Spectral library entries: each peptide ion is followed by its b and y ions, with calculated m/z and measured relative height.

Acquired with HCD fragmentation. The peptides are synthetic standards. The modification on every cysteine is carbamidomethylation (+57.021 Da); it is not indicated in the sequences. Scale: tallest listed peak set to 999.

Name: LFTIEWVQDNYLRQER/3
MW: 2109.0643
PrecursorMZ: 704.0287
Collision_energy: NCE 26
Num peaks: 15
175.119 18 y1+
261.160 175 b2+
362.207 97 b3+
475.292 7 b4+
489.759 42 y7++
547.273 21 y8++
604.334 6 b5+
611.302 128 y9++
660.836 163 y10++
753.876 384 y11++
818.397 589 y12++
874.939 306 y13++
925.463 999 y14++
978.512 9 y7+
998.997 116 y15++

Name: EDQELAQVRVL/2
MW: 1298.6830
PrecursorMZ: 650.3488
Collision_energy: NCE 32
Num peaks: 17
132.102 8 y1+
231.170 40 y2+
245.077 33 b2+
373.135 154 b3+
387.271 351 y3+
486.340 291 y4+
502.178 113 b4+
614.398 425 y5+
615.262 28 b5+
685.436 999 y6+
686.299 20 b6+
798.520 566 y7+
814.358 7 b7+
927.562 320 y8+
1055.621 53 y9+
1069.527 25 b9+
1170.648 7 y10+

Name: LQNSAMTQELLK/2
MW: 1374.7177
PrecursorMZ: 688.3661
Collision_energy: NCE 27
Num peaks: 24
147.113 73 y1+
242.150 672 b2+
260.197 63 y2+
356.193 98 b3+
373.281 47 y3+
431.739 3 y7++
443.225 49 b4+
502.324 54 y4+
510.773 4 y9++
514.262 33 b5+
567.795 14 y10++
630.382 57 y5+
631.824 81 y11++
645.302 18 b6+
731.430 218 y6+
746.350 8 b7+
862.470 305 y7+
874.409 12 b8+
933.507 256 y8+
1003.451 13 b9+
1020.539 259 y9+
1134.582 999 y10+
1229.620 9 b11+
1262.641 10 y11+

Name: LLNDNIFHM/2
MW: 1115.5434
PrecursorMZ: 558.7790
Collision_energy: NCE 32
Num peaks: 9
150.058 69 y1+
227.175 352 b2+
287.117 924 y2+
434.186 484 y3+
547.270 85 y4+
661.313 168 y5+
776.340 202 y6+
890.383 999 y7+
1003.467 222 y8+

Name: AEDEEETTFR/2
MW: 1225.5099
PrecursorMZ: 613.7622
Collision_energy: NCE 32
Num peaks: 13
175.119 174 y1+
201.087 418 b2+
316.114 179 b3+
322.187 97 y2+
423.235 161 y3+
445.157 35 b4+
524.283 336 y4+
574.199 15 b5+
653.325 432 y5+
782.368 533 y6+
911.411 297 y7+
1026.438 999 y8+
1155.480 28 y9+

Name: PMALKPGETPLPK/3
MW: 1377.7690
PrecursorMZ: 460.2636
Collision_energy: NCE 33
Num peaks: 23
147.113 184 y1+
229.101 249 b2+
244.166 930 y2+
300.138 288 b3+
357.250 29 y3+
412.720 20 b8++
413.222 113 b4+
419.737 191 y8++
454.302 153 y4+
463.244 176 b9++
483.785 186 y9++
511.771 160 b10++
541.317 51 b5+
555.350 71 y5+
568.313 69 b11++
575.845 127 y11++
638.369 42 b6+
641.365 257 y12++
684.393 35 y6+
741.414 134 y7+
838.467 999 y8+
925.481 91 b9+
966.562 58 y9+

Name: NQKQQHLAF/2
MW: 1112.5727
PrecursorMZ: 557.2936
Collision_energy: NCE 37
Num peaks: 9
166.086 999 y1+
237.123 552 y2+
243.109 623 b2+
382.694 755 b6++
439.236 353 b7++
487.266 446 y4+
627.321 402 b5+
764.380 626 b6+
871.478 370 y7+

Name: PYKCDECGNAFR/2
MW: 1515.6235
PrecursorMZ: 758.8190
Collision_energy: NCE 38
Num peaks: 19
175.119 195 y1+
261.123 122 b2+
322.187 73 y2+
389.218 35 b3+
393.224 65 y3+
507.267 26 y4+
549.249 38 b4+
564.289 159 y5+
628.761 199 y10++
664.276 17 b5+
710.293 48 y11++
724.320 309 y6+
793.319 11 b6+
853.362 490 y7+
968.389 441 y8+
1128.420 999 y9+
1195.451 13 b10+
1256.515 330 y10+
1419.578 118 y11+